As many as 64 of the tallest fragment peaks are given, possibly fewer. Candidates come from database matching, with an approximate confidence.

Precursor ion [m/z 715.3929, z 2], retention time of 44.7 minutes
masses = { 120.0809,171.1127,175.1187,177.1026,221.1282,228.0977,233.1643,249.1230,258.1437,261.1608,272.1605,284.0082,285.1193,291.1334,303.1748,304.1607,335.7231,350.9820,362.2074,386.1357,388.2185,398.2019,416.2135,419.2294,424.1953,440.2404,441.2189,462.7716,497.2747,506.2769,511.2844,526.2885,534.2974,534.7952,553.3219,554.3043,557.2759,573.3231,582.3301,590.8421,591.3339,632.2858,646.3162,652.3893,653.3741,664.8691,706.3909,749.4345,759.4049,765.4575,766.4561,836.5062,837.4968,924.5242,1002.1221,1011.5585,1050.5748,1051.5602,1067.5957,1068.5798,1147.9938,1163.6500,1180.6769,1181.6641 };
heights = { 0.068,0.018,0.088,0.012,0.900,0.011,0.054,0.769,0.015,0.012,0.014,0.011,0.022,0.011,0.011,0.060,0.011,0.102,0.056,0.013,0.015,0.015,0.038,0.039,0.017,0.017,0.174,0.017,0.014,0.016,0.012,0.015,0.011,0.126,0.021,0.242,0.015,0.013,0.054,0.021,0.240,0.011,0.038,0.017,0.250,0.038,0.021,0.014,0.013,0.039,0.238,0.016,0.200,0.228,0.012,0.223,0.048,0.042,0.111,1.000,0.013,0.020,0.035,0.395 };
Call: TFIGSSALVIHQ[Deamidated]R
Confidence in the match: almost certain
Monoisotopic mass: 1428.7725 Da | Protein: Zinc finger protein with KRAB and SCAN domains 4 (ZKSCAN4, Q969J2)
Labelled peaks:
m/z 1068.5798: y10
m/z 221.1282: a2
m/z 249.1230: b2
m/z 1181.6641: y11
m/z 653.3741: y5
m/z 554.3043: y4
m/z 591.3339: y11++
m/z 766.4561: y6
m/z 924.5242: y8
m/z 1011.5585: y9
m/z 837.4968: y7
m/z 441.2189: y3
m/z 534.7952: y10++
m/z 175.1187: y1
m/z 120.0809: immonium F
m/z 304.1607: y2
m/z 362.2074: b3
m/z 233.1643: FI-CO internal
m/z 582.3301: y11-H2O++
m/z 1050.5748: y10-H2O
m/z 1051.5602: y10-NH3
m/z 419.2294: b4
m/z 646.3162: b7-H2O
m/z 664.8691: y12++
m/z 706.3909: prec-H2O++
m/z 1163.6500: y11-H2O
m/z 171.1127: IG internal
m/z 462.7716: y8++
m/z 424.1953: y3-NH3
m/z 506.2769: y9++
m/z 258.1437: IGS internal
m/z 272.1605: SAL internal
m/z 497.2747: y9-H2O++
m/z 749.4345: y6-NH3
m/z 759.4049: b8-H2O
m/z 261.1608: FI internal

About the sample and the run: The sample originates from Homo sapiens. Digest: trypsin. The method of fragmentation was HCD.